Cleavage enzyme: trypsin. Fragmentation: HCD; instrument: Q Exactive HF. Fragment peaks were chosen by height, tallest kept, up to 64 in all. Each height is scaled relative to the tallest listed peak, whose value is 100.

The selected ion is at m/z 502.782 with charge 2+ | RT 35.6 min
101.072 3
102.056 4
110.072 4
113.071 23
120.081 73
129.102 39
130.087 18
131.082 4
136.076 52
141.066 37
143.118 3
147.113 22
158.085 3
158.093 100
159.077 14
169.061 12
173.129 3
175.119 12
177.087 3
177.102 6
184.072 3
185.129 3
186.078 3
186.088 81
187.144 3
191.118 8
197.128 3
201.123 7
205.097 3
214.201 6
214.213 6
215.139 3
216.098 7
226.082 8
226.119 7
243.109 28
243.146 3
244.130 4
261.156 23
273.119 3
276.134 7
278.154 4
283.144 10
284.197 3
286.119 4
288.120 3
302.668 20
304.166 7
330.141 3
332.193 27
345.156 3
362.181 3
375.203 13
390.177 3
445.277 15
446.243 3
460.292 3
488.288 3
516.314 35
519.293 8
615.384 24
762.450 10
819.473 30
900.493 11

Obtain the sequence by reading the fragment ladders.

Taking the precursor at m/z 502.782 with its charge of 2+, we get a neutral mass of 1003.549 Da.

Here is the y series, read from the C-terminus and starting from water plus a proton (19.018):
y1 147.113: +128.095 = K
y2 261.156: +114.043 = N
y3 332.193: +71.037 = A
y4 445.277: +113.084 = L/I
y5 516.314: +71.037 = A
y6 615.384: +99.070 = V
y7 762.450: +147.066 = F
y8 819.473: +57.023 = G
The gap from the last y ion to the whole peptide (MH+) is 185.08, which corresponds to a gap consistent with A + N, or G + Q

b series, reading in from the N-terminus, initial value a proton (1.007):
b2 186.088: +185.081 = a gap consistent with A + N, or G + Q
b3 243.109: +57.021 = G
b4 390.177: +147.068 = F

The steps fix <185.081>GFVALANK, where a mass stands for residues that they leave open. Each L may be isoleucine.

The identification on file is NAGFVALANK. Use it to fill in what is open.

NA weighs 185.080, for the gap of 185.081.
Total: 1003.545 Da calculated, 1003.549 Da from the precursor.

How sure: confident
Ion assignments: 120.081 [imm. F] | 129.102 [y1-H2O+] | 130.087 [y1-NH3+] | 147.113 [y1+] | 158.093 [a2+] | 169.061 [b2-NH3+] | 177.102 [int GF-CO] | 185.129 [int AL] | 186.088 [b2+] | 205.097 [int GF] | 226.082 [b3-NH3+] | 243.109 [b3+] | 243.146 [y2-H2O+] | 244.130 [y2-NH3+] | 261.156 [y2+] | 276.134 [int AGF] | 284.197 [int VAL] | 304.166 [int GFV] | 332.193 [y3+] | 362.181 [a4+] | 375.203 [int AGFV] | 390.177 [b4+] | 445.277 [y4+] | 516.314 [y5+] | 615.384 [y6+] | 762.450 [y7+] | 819.473 [y8+]